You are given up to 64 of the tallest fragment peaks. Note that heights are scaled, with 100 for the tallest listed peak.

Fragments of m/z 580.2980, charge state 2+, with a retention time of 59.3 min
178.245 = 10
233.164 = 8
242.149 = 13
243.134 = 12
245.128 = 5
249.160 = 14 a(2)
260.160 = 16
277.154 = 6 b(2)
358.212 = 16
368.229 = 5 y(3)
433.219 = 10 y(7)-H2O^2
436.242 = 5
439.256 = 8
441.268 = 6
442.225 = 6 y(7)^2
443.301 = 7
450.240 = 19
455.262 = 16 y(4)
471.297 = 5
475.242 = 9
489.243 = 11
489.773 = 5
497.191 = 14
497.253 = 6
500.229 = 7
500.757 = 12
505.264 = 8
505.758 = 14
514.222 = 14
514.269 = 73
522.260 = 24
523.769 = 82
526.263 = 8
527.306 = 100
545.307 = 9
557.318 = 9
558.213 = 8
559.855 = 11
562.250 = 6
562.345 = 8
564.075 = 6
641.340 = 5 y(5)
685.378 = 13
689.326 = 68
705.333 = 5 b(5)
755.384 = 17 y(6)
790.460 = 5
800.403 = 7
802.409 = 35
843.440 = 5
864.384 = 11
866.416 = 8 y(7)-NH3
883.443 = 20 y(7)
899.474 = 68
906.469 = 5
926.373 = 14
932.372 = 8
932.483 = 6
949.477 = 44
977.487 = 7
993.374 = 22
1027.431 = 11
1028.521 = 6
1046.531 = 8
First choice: YLQNWSHVL
Posterior probability: 0.90
Precursor error: -0.6 ppm
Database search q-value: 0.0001
Source protein: COP9 signalosome complex subunit 1 (GPS1, Q13098)
Organism: Homo sapiens
Measured neutral mass: 1158.581 Da
Order taken from the database: Y1-L2, H7-L9
Probably co-isolated: LPFIYRTSY (2+), giving b(3) 358.212, b(4) 471.297, y(4) 526.263, y(5) 689.326, b(6) 790.460, y(6) 802.409, y(7) 949.477, y(8) 1046.531

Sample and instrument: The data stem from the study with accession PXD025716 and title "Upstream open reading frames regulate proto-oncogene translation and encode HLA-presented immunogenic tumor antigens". This sample is of Homo sapiens origin. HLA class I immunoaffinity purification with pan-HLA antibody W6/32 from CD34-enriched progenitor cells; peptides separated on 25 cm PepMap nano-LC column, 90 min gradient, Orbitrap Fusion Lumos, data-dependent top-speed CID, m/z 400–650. Recorded for this sample: material: CD34-enriched hematopoietic progenitor cells from mobilized blood; clinical group: benign (no hematological malignancy); extract: HLA class I peptides (W6/32 immunoaffinity); method: nano-LC-MS/MS, Orbitrap Fusion Lumos, CID, positive. There was no protease digestion in this experiment. Peptides were fragmented with CID.